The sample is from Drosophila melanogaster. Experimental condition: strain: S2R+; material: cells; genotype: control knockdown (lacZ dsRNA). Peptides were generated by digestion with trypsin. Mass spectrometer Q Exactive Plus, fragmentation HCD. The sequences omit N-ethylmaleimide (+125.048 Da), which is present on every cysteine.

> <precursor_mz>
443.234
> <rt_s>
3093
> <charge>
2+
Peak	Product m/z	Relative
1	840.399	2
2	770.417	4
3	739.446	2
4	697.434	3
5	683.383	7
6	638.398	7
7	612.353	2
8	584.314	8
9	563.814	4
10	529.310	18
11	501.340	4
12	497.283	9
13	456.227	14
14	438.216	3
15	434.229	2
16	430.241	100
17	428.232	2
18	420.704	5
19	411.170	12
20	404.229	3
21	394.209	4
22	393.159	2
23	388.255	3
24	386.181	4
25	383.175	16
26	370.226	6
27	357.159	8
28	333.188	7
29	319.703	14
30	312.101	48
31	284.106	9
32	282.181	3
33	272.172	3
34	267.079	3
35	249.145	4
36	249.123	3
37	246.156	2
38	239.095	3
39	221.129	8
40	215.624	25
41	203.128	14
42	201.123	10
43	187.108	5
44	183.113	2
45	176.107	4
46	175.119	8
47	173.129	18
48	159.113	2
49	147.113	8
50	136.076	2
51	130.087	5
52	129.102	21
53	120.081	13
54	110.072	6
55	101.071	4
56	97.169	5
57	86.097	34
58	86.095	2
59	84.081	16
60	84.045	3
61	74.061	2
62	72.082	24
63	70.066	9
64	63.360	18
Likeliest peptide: CKVPSAR - confident
Modified residues: only the fixed ones; Chemical formula: C37H64N12O11S; Share of listed intensity explained: 38%; From protein: Exportin-1 (emb, Q9TVM2); Position in protein: 783-789; Stretches of unproven order: C1-K2
Interpreted peaks: 70.066 is Imm-P; 72.082 is Imm-V; 84.081 is Imm-K-NH3; 175.119 is y1; 215.624 is y4++; 246.156 is y2; 333.188 is y3; 357.159 is b2; 428.232 is a3; 430.241 is y4; 434.229 is prec-H2O++; 438.216 is b3-H2O; 456.227 is b3; 529.310 is y5